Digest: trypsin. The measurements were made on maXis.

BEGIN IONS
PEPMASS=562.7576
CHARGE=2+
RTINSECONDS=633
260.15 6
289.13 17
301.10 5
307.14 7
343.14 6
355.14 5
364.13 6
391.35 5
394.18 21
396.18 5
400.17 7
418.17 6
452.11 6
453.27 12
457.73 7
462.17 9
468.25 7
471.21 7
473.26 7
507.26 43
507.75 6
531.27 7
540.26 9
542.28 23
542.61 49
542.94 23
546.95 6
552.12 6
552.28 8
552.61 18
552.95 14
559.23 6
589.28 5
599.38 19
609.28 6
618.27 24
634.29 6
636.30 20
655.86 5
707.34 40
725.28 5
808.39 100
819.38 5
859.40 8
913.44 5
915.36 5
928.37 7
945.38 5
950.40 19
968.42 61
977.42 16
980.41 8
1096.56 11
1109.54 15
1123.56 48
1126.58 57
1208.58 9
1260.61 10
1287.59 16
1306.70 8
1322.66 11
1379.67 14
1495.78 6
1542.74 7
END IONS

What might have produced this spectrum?
[Carbamidomethyl]-VC[Carbamidomethyl]TAELSC[Carbamidomethyl]K [good]

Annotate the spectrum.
{"307.14": "y_2", "394.18": "y_3", "507.26": "y_4", "636.30": "y_5", "707.34": "y_6", "808.39": "y_7", "968.42": "y_8", "418.17": "b_3", "396.18": "y_7-NH3^2", "950.40": "y_8-H2O", "400.17": "b_3-H2O", "471.21": "b_4-H2O", "289.13": "a_2"}

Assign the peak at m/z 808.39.
At m/z 808.39: y_7, corresponding to the last 7 residues (TAELSCK), charge 1+.

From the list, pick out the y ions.
y2, y3, y4, y5, y6, y7 and y8.